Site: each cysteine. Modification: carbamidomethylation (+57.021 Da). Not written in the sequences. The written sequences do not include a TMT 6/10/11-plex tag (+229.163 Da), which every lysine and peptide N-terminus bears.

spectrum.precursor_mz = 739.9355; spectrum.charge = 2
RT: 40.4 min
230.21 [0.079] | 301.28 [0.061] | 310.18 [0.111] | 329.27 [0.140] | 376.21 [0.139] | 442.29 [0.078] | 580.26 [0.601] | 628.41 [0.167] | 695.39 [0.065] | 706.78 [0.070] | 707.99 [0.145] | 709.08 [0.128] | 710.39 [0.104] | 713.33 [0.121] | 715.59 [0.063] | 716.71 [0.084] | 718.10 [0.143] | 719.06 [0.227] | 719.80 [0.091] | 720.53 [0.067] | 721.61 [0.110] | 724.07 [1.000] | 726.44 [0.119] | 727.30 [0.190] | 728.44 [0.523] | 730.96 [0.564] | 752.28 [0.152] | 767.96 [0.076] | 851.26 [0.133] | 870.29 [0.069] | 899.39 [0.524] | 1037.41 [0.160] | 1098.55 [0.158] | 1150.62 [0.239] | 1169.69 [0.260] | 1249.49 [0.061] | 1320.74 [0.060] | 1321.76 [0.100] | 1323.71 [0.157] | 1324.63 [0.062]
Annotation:
* 376.21 = y1
* 580.26 = y3
* 695.39 = y4
* 752.28 = y5
* 851.26 = y6
* 1037.41 = y8
* 1150.62 = y9
* 329.27 = b1
* 442.29 = b2
* 628.41 = b4
* 727.30 = b5
* 899.39 = b7
* 301.28 = a1
* 730.96 = precursor-H2O²⁺
Peptide call: VLGEVGDGFK [99%]
Chemical formula: C62[13C]8H113N13[15N]2O19; Precursor mass error: +1.2 ppm; Bond coverage: 7 of 9; Measured neutral mass: 1477.856 Da; Termini: one end was not made by the enzyme; Residues whose order the peaks leave open: G3-E4, G8-F9

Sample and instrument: This one is from Mus musculus. Conditions of this sample: material: liver; strain: Collaborative Cross inbred strains (mixed); mixed: 10 Collaborative Cross mice of both sexes plus pooled reference channel. Protein cleavage by trypsin. Spectra were recorded on Orbitrap Fusion Lumos using CID fragmentation. The fragment scans are low resolution (about ±0.5 m/z).